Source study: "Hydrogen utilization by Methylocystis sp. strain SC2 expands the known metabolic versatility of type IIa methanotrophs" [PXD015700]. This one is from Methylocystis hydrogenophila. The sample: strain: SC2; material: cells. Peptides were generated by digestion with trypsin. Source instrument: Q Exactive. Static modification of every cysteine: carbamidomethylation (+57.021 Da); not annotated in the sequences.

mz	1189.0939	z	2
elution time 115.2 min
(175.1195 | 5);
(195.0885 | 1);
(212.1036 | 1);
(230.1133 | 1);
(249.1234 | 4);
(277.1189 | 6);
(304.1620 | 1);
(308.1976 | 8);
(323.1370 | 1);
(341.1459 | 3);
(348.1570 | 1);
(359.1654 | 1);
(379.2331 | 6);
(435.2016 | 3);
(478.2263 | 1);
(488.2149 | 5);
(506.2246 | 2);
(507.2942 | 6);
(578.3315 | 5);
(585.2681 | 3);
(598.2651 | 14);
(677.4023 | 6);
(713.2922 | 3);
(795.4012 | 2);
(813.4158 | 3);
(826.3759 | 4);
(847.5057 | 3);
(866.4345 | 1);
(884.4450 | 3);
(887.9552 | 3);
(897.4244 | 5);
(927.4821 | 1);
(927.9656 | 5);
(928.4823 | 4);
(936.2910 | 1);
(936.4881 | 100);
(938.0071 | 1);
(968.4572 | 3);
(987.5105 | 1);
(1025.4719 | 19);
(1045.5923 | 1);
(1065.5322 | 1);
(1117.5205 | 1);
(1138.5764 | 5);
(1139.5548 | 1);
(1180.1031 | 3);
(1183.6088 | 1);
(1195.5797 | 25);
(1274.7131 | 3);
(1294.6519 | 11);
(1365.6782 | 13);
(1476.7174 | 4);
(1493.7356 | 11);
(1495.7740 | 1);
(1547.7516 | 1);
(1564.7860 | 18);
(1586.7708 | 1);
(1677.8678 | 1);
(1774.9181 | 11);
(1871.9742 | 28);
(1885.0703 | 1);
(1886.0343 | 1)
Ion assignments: 175.1195 y1 +R; 304.1620 y2 +E; 435.2016 y3 +M; 598.2651 y4 +Y; 713.2922 y5 +D; 826.3759 y6 +L; 897.4244 y7 +A; 968.4572 y8 +A; 1025.4719 y9 +G; 1195.5797 y11 +GL; 1294.6519 y12 +V; 1365.6782 y13 +A; 1493.7356 y14 +Q; 1564.7860 y15 +A; 1677.8678 y16 +I; 1774.9181 y17 +P; 887.9552 y17²⁺; 1871.9742 y18 +P; 936.4881 y18²⁺; 277.1189 b2 +FE; 348.1570 b3 +A; 506.2246 b5 +GT; 813.4158 b8 +PPI; 884.4450 b9 +A; 1476.7174 y14-NH3; 1547.7516 y15-NH3; 927.4821 y18-H2O²⁺; 927.9656 y18-NH3²⁺; 488.2149 b5-H2O; 585.2681 b6-H2O; 795.4012 b8-H2O; 866.4345 b9-H2O; 1065.5322 b11-H2O; 249.1234 a2; 1180.1031 parent-H2O²⁺; 212.1036 AGT-H2O internal; 230.1133 AGT internal; 308.1976 PPI internal; 379.2331 PPIA internal; 507.2942 PPIAQ internal; 578.3315 PPIAQA internal
Matches:
- FEAGTPPIAQAVGLGAALDYMER (near certain, 99%)
PTMs: none | Monoisotopic mass: 2376.1784 Da | Explained intensity: 89% | From protein: Cysteine desulfurase (EHO51_06795, A0A3G8M3C7) | Observed mass: 2376.173 Da | Residues whose order the peaks leave open: F1-E2, G4-T5, G13-L14